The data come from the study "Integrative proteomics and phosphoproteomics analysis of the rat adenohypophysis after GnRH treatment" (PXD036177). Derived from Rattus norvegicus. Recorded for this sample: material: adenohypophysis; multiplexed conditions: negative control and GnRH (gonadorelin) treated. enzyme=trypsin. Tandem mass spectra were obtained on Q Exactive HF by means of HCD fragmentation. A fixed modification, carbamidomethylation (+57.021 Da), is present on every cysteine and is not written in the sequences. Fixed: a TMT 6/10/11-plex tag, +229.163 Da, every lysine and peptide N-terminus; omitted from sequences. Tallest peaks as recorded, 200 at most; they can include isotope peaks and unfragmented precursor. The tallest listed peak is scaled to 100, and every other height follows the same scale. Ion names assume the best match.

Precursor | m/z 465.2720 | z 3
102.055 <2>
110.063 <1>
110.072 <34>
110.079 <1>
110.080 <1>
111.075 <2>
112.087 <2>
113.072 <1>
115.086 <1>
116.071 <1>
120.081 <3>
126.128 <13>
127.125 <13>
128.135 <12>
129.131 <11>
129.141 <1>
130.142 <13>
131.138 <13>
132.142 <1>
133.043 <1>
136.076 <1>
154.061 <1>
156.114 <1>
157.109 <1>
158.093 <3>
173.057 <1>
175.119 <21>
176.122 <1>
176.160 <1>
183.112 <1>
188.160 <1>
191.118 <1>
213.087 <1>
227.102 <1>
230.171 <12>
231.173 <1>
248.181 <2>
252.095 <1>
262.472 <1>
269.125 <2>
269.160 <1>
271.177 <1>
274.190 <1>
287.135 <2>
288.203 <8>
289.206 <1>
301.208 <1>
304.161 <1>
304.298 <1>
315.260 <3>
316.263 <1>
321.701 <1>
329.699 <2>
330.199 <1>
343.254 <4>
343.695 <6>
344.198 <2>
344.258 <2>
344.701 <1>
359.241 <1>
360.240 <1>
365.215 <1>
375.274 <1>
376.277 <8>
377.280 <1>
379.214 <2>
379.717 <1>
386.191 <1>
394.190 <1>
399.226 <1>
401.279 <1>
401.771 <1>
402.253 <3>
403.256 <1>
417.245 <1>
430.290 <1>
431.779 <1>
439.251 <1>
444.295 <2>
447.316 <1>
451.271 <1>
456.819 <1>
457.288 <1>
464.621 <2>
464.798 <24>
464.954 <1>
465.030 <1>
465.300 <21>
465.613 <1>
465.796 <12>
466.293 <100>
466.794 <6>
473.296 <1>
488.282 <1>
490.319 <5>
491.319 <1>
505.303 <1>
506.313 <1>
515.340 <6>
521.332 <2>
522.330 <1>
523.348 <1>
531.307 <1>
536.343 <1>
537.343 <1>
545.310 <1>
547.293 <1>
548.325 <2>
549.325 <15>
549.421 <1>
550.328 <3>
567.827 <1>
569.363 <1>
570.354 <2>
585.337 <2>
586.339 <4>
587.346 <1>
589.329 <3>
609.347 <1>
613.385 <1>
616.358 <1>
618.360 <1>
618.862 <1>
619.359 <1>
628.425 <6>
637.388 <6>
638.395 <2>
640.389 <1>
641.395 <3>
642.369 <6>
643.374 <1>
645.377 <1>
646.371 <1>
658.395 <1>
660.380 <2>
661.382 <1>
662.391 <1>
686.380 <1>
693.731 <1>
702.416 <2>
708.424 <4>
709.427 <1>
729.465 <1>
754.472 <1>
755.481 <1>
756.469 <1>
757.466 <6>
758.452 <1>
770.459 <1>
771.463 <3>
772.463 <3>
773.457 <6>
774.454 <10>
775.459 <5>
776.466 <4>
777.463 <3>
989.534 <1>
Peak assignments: 110.072 -> imm. H | 111.075 -> imm. H 13C | 120.081 -> imm. F | 126.128 -> reporter ion | 127.125 -> reporter ion | 128.135 -> reporter ion | 129.131 -> reporter ion | 129.141 -> reporter ion | 130.142 -> reporter ion | 131.138 -> reporter ion | 132.142 -> reporter ion 13C | 230.171 -> intact tag | 231.173 -> intact tag 13C | 301.208 -> b1 | 343.695 -> b4^2 | 344.198 -> b4^2 13C | 344.701 -> b4^2 13C2 | 376.277 -> y1 | 377.280 -> y1 13C | 379.214 -> b5^2 | 379.717 -> b5^2 13C | 402.253 -> b2 | 403.256 -> b2 13C | 473.296 -> y2-17 | 490.319 -> y2 | 491.319 -> y2 13C | 521.332 -> a3 | 522.330 -> a3 13C | 549.325 -> b3 | 550.328 -> b3 13C | 637.388 -> y3 | 638.395 -> y3 13C | 686.380 -> b4 | 708.424 -> y4 | 709.427 -> y4 13C
Sequences that fit:
1) ATFHAFNK: 99%
Mods: only the fixed ones | Share of listed intensity explained: 35% | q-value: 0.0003 | From protein: Ribosomal protein S6 kinase (Rps6ka5, D3ZY17) | Taxon: Rattus norvegicus | Neutral mass: 1392.794 Da